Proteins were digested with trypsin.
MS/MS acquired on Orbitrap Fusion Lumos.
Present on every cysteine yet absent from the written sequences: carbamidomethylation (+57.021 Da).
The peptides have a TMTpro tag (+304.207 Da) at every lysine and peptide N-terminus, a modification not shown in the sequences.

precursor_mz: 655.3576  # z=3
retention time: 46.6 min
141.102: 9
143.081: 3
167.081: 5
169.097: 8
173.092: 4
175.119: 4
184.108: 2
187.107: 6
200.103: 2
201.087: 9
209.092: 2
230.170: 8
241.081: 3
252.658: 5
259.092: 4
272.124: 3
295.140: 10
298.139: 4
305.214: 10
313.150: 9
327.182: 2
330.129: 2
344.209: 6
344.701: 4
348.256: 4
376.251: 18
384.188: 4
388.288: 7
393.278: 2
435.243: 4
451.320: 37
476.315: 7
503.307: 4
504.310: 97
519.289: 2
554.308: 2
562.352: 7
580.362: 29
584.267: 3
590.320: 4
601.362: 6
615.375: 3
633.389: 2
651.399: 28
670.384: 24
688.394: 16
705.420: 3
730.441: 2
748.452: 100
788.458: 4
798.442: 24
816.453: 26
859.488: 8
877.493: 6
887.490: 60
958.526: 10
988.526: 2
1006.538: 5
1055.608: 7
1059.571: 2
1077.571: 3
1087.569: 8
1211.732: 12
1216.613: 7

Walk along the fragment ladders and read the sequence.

Charge 3+ and m/z 655.3576 put the neutral mass of the precursor at 1963.051 Da.

Reading from the C-terminal end, the y series starts at water plus a proton (19.018):
y1 451.320: +432.302 = K(+304.21)
y2 580.362: +129.042 = E
y3 651.399: +71.037 = A
y4 748.452: +97.053 = P
y5 877.493: +129.041 = E
y6 1006.538: +129.045 = E
y7 1077.571: +71.033 = A
Remainder from the last y ion to MH+: 886.49 = a gap (residues unknown)

b series (read from the N-terminus; start 1.007, a proton):
b1 376.251: +375.244 = A with the terminal +304.21
b2 504.310: +128.059 = Q
b3 601.362: +97.052 = P
b4 688.394: +87.032 = S
b5 816.453: +128.059 = Q
b6 887.490: +71.037 = A
b7 958.526: +71.036 = A
b8 1087.569: +129.043 = E
b9 1216.613: +129.044 = E

The peptide matched here is AQPSQAAEEPAEK; its mass is calculated as 1963.051 Da.

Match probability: 0.99
Interpreted peaks: 141.102 [int. PA-CO], 143.081 [int. AA], 169.097 [int. PA], 173.092 [int. AE-CO], 200.103 [int. QA], 201.087 [int. AE], 241.081 [int. EE-H2O], 259.092 [int. EE], 272.124 [int. AAE], 295.140 [int. QPS-H2O], 298.139 [int. EPA], 305.214 [tag ion], 313.150 [int. QPS], 330.129 [int. AEE], 348.256 [a1], 376.251 [b1], 384.188 [int. PSQA], 451.320 [y1], 476.315 [a2], 504.310 [b2], 562.352 [y2-H2O], 580.362 [y2], 584.267 [int. PSQAAE], 601.362 [b3], 633.389 [y3-H2O], 651.399 [y3], 670.384 [b4-H2O], 688.394 [b4], 730.441 [y4-H2O], 748.452 [y4], 788.458 [a5], 798.442 [b5-H2O], 816.453 [b5], 859.488 [y5-H2O], 877.493 [y5], 887.490 [b6], 958.526 [b7], 988.526 [y6-H2O], 1006.538 [y6], 1059.571 [y7-H2O], 1077.571 [y7], 1087.569 [b8], 1216.613 [b9]